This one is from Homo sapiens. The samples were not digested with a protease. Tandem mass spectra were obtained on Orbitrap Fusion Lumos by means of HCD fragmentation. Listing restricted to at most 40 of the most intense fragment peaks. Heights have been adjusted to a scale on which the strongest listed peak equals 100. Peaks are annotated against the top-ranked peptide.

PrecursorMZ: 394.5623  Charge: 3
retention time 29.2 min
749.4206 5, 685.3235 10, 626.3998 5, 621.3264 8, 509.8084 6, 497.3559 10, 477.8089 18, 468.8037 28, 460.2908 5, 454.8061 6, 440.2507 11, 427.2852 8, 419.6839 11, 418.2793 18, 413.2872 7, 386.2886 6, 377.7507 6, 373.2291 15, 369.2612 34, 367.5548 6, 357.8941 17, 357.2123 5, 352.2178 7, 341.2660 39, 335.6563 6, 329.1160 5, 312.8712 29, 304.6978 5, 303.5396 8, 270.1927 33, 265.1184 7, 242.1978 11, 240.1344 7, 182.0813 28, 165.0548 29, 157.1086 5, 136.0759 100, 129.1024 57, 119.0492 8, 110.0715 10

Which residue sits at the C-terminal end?
Tyrosine [Y].

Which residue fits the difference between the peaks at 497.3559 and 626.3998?
The two peaks differ by 129.0439; this matches glutamate (E), residue mass 129.0426.

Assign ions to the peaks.
182.0813: y_1 +Y
329.1160: y_2 +M[Oxidation]
685.3235: y_5 +EKV
270.1927: b_2 +RL
369.2612: b_3 +V
497.3559: b_4 +K
626.3998: b_5 +E
377.7507: b_6++ +K
427.2852: b_7++ +V
265.1184: y_2-CH4SO
621.3264: y_5-CH4SO
749.4206: y_6-CH4SO
304.6978: b_5-H2O++
418.2793: b_7-H2O++
242.1978: a_2
341.2660: a_3
373.2291: parent-CH4SO+++
357.2123: int VKE
136.0759: Y immonium

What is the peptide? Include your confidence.
RLVKEKVM[Oxidation]Y
Confidence: 99%